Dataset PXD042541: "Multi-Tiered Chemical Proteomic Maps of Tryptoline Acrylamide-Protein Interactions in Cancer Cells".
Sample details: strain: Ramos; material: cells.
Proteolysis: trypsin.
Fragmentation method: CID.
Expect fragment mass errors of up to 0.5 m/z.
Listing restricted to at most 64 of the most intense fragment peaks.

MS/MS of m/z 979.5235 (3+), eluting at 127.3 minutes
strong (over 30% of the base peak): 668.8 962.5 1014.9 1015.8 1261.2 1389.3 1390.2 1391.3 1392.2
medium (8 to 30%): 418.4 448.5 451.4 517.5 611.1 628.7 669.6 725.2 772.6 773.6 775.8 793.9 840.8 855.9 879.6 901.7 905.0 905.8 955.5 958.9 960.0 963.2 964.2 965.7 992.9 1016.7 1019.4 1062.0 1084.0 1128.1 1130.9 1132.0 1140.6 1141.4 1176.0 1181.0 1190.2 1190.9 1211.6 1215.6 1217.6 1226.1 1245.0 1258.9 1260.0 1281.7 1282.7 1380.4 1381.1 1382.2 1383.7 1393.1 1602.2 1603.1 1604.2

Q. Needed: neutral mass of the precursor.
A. 2935.549 Da, found by subtracting 1.00728 from the m/z and multiplying the difference by 3.

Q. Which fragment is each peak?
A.
y7	772.6
y8	901.7
y8^2	451.4
y9	1014.9
y22^2	1260.0
b1	418.4
b5^2	448.5
b8^2	611.1
b9^2	668.8
b10^2	725.2
b11^2	775.8
b20^2	1281.7
y9 13C	1015.8

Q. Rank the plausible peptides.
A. (tmtpro)-ISSFRPVEDITEEDLENVAITVR
Match confidence: very high
Runners-up: none

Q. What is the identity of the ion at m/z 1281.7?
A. m/z 1281.7 = b20^2; the first 20 residues (ISSFRPVEDITEEDLENVAI), charge 2+.